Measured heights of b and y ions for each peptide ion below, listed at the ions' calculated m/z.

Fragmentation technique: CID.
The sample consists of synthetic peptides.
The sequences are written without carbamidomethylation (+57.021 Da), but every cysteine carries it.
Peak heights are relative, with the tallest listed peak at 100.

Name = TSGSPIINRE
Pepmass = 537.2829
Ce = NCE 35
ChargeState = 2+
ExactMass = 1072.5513
MZ;RelativeIntensity;assignment
741.4254;100.0;y6
333.1405;29.0;b4
371.2163;25.0;y6 2+
885.4789;23.0;y8
531.2885;22.0;y4
418.2045;19.0;y3
463.7563;18.0;b9 2+
189.0870;10.0;b2
486.7591;8.0;y9 2+
656.3614;6.0;b7
304.1616;5.0;y2
443.2431;5.0;y8 2+
828.4574;5.0;y7
414.7323;4.0;y7 2+
644.3726;4.0;y5
246.1084;2.0;b3
430.1932;2.0;b5
770.4043;2.0;b8
543.2773;1.0;b6
926.5054;1.0;b9
END

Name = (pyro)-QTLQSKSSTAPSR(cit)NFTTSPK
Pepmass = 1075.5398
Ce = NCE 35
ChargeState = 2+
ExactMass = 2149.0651
MZ;RelativeIntensity;assignment
1135.5742;100.0;y10
794.4043;33.0;y7
1481.7230;30.0;y14
1206.6113;26.0;y11
848.9286;20.0;y16 2+
541.2617;17.0;b5
1394.6910;17.0;y13
1015.5055;13.0;b10
756.3887;12.0;b7
1307.6591;10.0;y12
680.3614;9.0;y6
944.4683;9.0;b9
805.4127;8.0;y15 2+
454.2296;7.0;b4
533.2930;5.0;y5
1038.5215;5.0;y9
326.1711;4.0;b3
669.3566;4.0;b6
843.4207;4.0;b8
331.1976;3.0;y3
432.2453;3.0;y4
910.4447;3.0;b17 2+
951.4894;3.0;y8
969.5000;3.0;y18 2+
654.3331;2.0;y12 2+
1906.9141;2.0;b18
508.2564;1.0;b10 2+
809.3970;1.0;b15 2+
1609.8180;1.0;y15
END

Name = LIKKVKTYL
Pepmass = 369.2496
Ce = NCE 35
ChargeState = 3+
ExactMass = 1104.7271
MZ;RelativeIntensity;assignment
487.8235;100.0;b8 2+
496.8288;63.5;y8 2+
440.2867;47.6;y7 2+
132.1019;17.5;y1
227.1754;7.9;b2
312.1918;7.9;y5 2+
355.2704;7.9;b3
524.3079;6.3;y4
291.7205;4.8;b5 2+
295.1652;4.8;y2
242.1863;3.2;b4 2+
406.2918;3.2;b7 2+
483.3653;3.2;b4
623.3763;3.2;y5
751.4713;3.2;y6
END

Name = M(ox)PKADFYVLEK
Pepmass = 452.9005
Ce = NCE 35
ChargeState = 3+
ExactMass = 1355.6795
MZ;RelativeIntensity;assignment
488.3079;100.0;y4
389.2395;88.0;y3
435.1967;47.0;b7 2+
605.7943;36.0;b10 2+
651.3712;33.0;y5
706.3229;32.0;b6
869.3862;28.0;b7
484.7310;27.0;b8 2+
353.6651;22.0;b6 2+
326.1892;17.0;y5 2+
245.0954;15.0;b2
559.2545;10.0;b5
276.1554;8.0;y2
280.1309;8.0;b5 2+
399.7234;8.0;y6 2+
541.2729;8.0;b9 2+
444.2275;7.0;b4
798.4396;7.0;y6
968.4546;4.0;b8
147.1128;3.0;y1
556.8030;3.0;y9 2+
492.7555;2.0;y8 2+
195.1234;1.0;y3 2+
END

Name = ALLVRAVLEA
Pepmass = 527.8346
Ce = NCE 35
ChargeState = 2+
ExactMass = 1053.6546
MZ;RelativeIntensity;assignment
483.3108;100.0;b9 2+
723.4875;52.0;b7
836.5717;45.0;b8
332.1816;21.0;y3
870.5407;12.0;y8
757.4567;9.0;y7
219.0975;8.0;y2
418.7895;8.0;b8 2+
435.7740;7.0;y8 2+
658.3882;7.0;y6
553.3820;5.0;b5
185.1284;4.0;b2
298.2125;4.0;b3
397.2809;4.0;b4
502.2871;4.0;y5
624.4191;4.0;b6
492.3160;3.0;y9 2+
431.2500;2.0;y4
965.6143;2.0;b9
362.2474;1.0;b7 2+
END

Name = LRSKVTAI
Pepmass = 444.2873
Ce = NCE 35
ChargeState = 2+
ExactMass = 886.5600
MZ;RelativeIntensity;assignment
387.7452;100.0;y7 2+
378.7400;85.0;b7 2+
584.3879;54.0;b5
343.2214;21.0;b6 2+
685.4355;20.0;b6
357.2245;18.0;b3
485.3195;17.0;b4
203.1390;15.0;y2
270.1924;10.0;b2
756.4727;10.0;b7
304.1867;6.0;y3
618.3821;6.0;y6
292.6976;5.0;b5 2+
774.4832;5.0;y7
403.2551;4.0;y4
132.1019;3.0;y1
END

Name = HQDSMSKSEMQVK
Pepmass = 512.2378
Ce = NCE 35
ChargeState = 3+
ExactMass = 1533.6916
MZ;RelativeIntensity;assignment
721.3549;100.0;y6
699.3236;95.0;y12 2+
577.7808;93.0;y10 2+
686.2562;58.0;b6
635.2943;54.0;y11 2+
505.2803;43.0;y4
381.1517;34.0;b3
694.8003;31.0;b12 2+
581.2368;30.0;b10 2+
468.1837;26.0;b4
599.2242;24.0;b5
634.3229;23.0;y5
425.2286;21.0;y7 2+
645.2661;14.0;b11 2+
814.3512;13.0;b7
266.1248;12.0;b2
451.1953;12.0;b8 2+
849.4499;8.0;y7
246.1812;6.0;y2
936.4819;6.0;y8
361.1811;5.0;y6 2+
534.2648;5.0;y9 2+
374.2398;4.0;y3
343.6318;3.0;b6 2+
407.6793;3.0;b7 2+
147.1128;2.0;y1
901.3832;2.0;b8
1161.4663;1.0;b10
END

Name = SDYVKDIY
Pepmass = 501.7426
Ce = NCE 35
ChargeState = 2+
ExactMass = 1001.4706
MZ;RelativeIntensity;assignment
821.4039;100.0;b7
800.4189;61.0;y6
182.0812;46.0;y1
637.3555;39.0;y5
538.2871;33.0;y4
203.0663;22.0;b2
366.1296;20.0;b3
400.7131;20.0;y6 2+
465.1980;16.0;b4
411.2056;5.0;b7 2+
708.3199;5.0;b6
410.1922;3.0;y3
295.1652;2.0;y2
593.2930;2.0;b5
458.2266;1.0;y7 2+
915.4458;1.0;y7
END

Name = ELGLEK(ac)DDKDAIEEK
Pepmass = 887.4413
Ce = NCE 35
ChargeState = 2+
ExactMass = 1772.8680
MZ;RelativeIntensity;assignment
766.3779;100.0;y13 2+
822.9200;59.0;y14 2+
589.3192;55.0;y5
1369.6846;50.0;b12
832.4411;48.0;y7
1062.4950;47.0;y9
1232.6005;47.0;y10
947.4680;43.0;y8
1185.5634;42.0;b10
1498.7272;39.0;b13
1361.6431;34.0;y11
737.8672;28.0;y12 2+
704.3461;24.0;y6
1256.6005;23.0;b11
681.3252;21.0;y11 2+
616.8039;19.0;y10 2+
405.1980;18.0;y3
942.4415;18.0;b8
1627.7698;18.0;b14
827.4146;14.0;b7
518.2820;13.0;y4
276.1554;12.0;y2
300.1554;10.0;b3
542.2820;10.0;b5
814.3885;10.0;b14 2+
628.8039;9.0;b11 2+
712.3876;9.0;b6
1070.5364;8.0;b9
413.2395;7.0;b4
531.7511;7.0;y9 2+
685.3459;4.0;b12 2+
1531.7487;4.0;y13
414.2109;3.0;b7 2+
1474.7272;3.0;y12
471.7244;2.0;b8 2+
474.2376;2.0;y8 2+
749.8672;2.0;b13 2+
416.7242;1.0;y7 2+
593.2853;1.0;b10 2+
END

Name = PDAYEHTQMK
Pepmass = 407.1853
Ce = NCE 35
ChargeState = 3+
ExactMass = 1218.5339
MZ;RelativeIntensity;assignment
504.2344;100.0;y8 2+
561.7479;100.0;y9 2+
507.2596;43.4;y4
576.2300;34.0;b5
322.6629;26.4;y5 2+
357.1481;26.4;b6 2+
471.7012;26.4;b8 2+
213.0870;24.5;b2
537.2215;24.5;b9 2+
468.7158;18.9;y7 2+
644.3185;13.2;y5
147.1128;11.3;y1
278.1533;7.6;y2
284.1241;7.6;b3
773.3610;7.6;y6
136.0755;5.7;immonium Y
387.1842;5.7;y6 2+
447.1874;5.7;b4
713.2889;3.8;b6
942.3952;3.8;b8
936.4244;1.9;y7
END

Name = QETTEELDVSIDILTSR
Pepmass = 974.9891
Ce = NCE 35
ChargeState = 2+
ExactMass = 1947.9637
MZ;RelativeIntensity;assignment
904.5098;100.0;y8
1118.6052;42.0;y10
704.3937;31.0;y6
946.4000;30.0;b8
1360.7318;29.0;y12
1003.5782;25.0;y9
1231.6892;22.0;y11
1045.4684;20.0;b9
817.4778;18.0;y7
589.3668;13.0;y5
910.9598;12.0;y16 2+
831.3730;11.0;b7
846.4385;11.0;y15 2+
476.2827;10.0;y4
718.2890;9.0;b6
363.1987;6.0;y3
1132.5005;6.0;b10
1473.6956;6.0;b13
1489.7744;6.0;y13
745.3909;5.0;y13 2+
460.2038;3.0;b4
559.8062;3.0;y10 2+
1586.7795;3.0;b14
1687.8273;3.0;b15
1691.8698;3.0;y15
1245.5845;2.0;b11
1590.8221;2.0;y14
1774.8593;2.0;b16
359.1561;1.0;b3
616.3483;1.0;y11 2+
END

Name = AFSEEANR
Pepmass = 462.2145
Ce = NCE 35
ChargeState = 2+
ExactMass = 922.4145
MZ;RelativeIntensity;assignment
705.3162;100.0;y6
219.1128;33.0;b2
489.2416;17.0;y4
360.1990;15.0;y3
618.2842;14.0;y5
353.1617;12.0;y6 2+
306.1448;8.0;b3
289.1619;7.0;y2
175.1190;6.0;y1
426.6960;6.0;y7 2+
435.1874;6.0;b4
564.2300;5.0;b5
635.2672;3.0;b6
749.3101;3.0;b7
309.6457;1.0;y5 2+
END

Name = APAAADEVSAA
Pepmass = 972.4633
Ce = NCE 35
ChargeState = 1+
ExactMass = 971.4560
MZ;RelativeIntensity;assignment
883.4156;100.0;b10
725.3464;69.0;b8
812.3785;31.0;b9
626.2780;21.0;b7
497.2354;10.0;b6
901.4261;4.0;y10
311.1714;3.0;b4
382.2085;3.0;b5
733.3363;3.0;y8
662.2991;2.0;y7
804.3734;2.0;y9
END